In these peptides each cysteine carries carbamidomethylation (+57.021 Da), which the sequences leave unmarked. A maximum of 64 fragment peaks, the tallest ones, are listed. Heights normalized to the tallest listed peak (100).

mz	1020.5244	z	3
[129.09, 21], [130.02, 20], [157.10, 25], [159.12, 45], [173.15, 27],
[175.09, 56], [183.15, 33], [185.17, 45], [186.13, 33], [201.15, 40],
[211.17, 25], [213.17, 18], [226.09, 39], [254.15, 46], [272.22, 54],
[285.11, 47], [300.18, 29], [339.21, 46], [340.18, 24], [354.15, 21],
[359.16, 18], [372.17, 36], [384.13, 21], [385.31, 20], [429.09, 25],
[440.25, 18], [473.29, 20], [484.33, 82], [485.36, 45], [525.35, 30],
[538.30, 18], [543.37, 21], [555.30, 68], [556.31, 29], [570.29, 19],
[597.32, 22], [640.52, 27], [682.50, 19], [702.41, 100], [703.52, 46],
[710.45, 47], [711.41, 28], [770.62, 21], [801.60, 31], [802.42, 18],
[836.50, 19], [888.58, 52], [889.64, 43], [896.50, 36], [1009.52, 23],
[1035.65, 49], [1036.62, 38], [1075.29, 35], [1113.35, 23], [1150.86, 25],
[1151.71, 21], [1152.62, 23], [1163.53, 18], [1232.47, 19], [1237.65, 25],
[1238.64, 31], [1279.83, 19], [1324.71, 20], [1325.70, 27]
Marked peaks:
  702.41 y6
  484.33 y4
  555.30 y5
  175.09 y1
  888.58 y8
  1035.65 y9
  710.45 b6
  703.52 y6 isotope
  159.12 imm. W
  1036.62 y9 isotope
  896.50 b7
  372.17 b3
  801.60 y7
  556.31 y5 isotope
  711.41 b6 isotope
  640.52 b11++
  1237.65 y11
  157.10 y1-H2O
  1152.62 a10
  1009.52 b8
  597.32 b5
  354.15 b3-H2O
  1324.71 y12
  1279.83 b24-H2O++ or b11
  1232.47 y23++
  1163.53 b10-NH3
  538.30 y5-NH3
  802.42 y7 isotope
Call: KNEPQIWLGNVGQVGDSSDFSVFAPIVR (confidence 0.99)
Modified residues: none; Elemental formula: C138H211N37O42; Explained intensity: 49%; Backbone bonds with an ion: 15 of 27; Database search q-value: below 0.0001; From protein: Uncharacterized protein (MSMEI_1229, I7F7Z3); Location: 61-88

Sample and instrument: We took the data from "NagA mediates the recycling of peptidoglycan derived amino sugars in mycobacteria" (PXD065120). Organism: Mycolicibacterium smegmatis. Sample details: material: whole cells; medium: Middlebrook 7H9; time: mid-exponential phase (OD600 0.8); genotype: nagA deletion mutant. Proteins were proteolysed with trypsin. MS used: Orbitrap Fusion. Fragments were measured at unit resolution, so match them within 0.5 m/z.